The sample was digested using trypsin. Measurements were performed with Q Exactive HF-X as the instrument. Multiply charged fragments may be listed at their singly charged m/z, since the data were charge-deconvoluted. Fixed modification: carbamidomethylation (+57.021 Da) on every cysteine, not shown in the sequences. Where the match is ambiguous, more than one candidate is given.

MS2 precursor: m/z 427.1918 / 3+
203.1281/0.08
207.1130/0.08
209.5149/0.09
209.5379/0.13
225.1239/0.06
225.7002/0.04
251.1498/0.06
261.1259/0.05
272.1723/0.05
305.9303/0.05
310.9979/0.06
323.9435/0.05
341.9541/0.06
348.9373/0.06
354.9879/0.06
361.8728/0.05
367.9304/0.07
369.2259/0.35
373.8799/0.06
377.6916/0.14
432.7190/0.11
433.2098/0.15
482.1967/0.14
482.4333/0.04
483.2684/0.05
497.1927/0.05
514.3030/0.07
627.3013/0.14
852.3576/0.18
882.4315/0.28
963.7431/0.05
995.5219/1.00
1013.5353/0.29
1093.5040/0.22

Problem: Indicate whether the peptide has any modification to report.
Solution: Yes. What should be reported: phosphorylation on S7.

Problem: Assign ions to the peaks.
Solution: y2 (272.1723); y3 (369.2259); y6-H3PO4^2 (377.6916); y7-NH3^2 (482.1967); y6 (852.3576); y7-H3PO4 (882.4315); y8-H3PO4 (995.5219); y8 (1093.5040)

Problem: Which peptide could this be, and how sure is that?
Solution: GELQCRS(+79.97)PPR, 99%

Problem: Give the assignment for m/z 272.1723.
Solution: m/z: 272.1723 | Ion: y2 | Description: the last 2 residues (PR), charge 1+